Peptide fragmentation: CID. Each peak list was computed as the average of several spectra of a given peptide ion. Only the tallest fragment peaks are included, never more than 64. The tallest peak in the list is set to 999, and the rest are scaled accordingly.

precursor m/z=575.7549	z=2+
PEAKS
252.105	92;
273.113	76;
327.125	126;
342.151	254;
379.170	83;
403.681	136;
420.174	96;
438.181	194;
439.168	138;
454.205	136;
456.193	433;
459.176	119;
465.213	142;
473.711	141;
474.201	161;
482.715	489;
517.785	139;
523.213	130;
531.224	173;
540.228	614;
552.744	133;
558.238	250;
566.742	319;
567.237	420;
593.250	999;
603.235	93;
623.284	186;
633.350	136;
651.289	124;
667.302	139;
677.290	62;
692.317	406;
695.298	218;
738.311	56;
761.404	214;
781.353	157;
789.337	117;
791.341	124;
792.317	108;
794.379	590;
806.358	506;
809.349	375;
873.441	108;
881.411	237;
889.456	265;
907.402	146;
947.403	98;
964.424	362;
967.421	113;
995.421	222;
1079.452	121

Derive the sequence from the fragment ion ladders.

At charge 2+, a precursor m/z of 575.7549 gives a neutral mass of 1149.495 Da.

The y-ion series, read from the C-terminus, with a start of 19.018 (water plus a proton):
y2 342.151: +323.133 = a mass that would fit H + W
y3 456.193: +114.042 = N
y4 593.250: +137.057 = H
y5 692.317: +99.067 = V
y6 806.358: +114.041 = N
y7 907.402: +101.044 = T
y8 964.424: +57.022 = G
y9 1079.452: +115.028 = D
The last y ion falls 71.05 short of MH+, which corresponds to A

Beginning at a proton (1.007), read the b ions from the N-terminus:
b(n) 459.176: +458.169 = a gap that this step does not resolve
b(n) 558.238: +99.062 = V
b(n) 695.298: +137.060 = H
b(n) 809.349: +114.051 = N
b(n) 995.421: +186.072 = W
MH+ minus water minus the last b ion: 137.07 = H

The matching peptide is ADGTNVHNWH; 1149.495 Da is its calculated mass.

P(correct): 0.99
Annotated peaks: 252.105 -> int. HN | 273.113 -> int. GTN | 327.125 -> b4-H2O | 342.151 -> y2 | 403.681 -> y6^2 | 438.181 -> y3-H2O | 439.168 -> y3-NH3 | 454.205 -> y7^2 | 456.193 -> y3 | 459.176 -> b5 | 465.213 -> int. NVHN | 473.711 -> y8-H2O^2 | 474.201 -> y8-NH3^2 | 482.715 -> y8^2 | 531.224 -> y9-H2O^2 | 540.228 -> y9^2 | 558.238 -> b6 | 566.742 -> precursor-H2O^2 | 567.237 -> precursor-NH3^2 | 593.250 -> y4 | 667.302 -> a7 | 677.290 -> b7-H2O | 692.317 -> y5 | 695.298 -> b7 | 781.353 -> a8 | 789.337 -> y6-NH3 | 792.317 -> b8-NH3 | 806.358 -> y6 | 809.349 -> b8 | 907.402 -> y7 | 947.403 -> y8-NH3 | 964.424 -> y8 | 967.421 -> a9 | 995.421 -> b9 | 1079.452 -> y9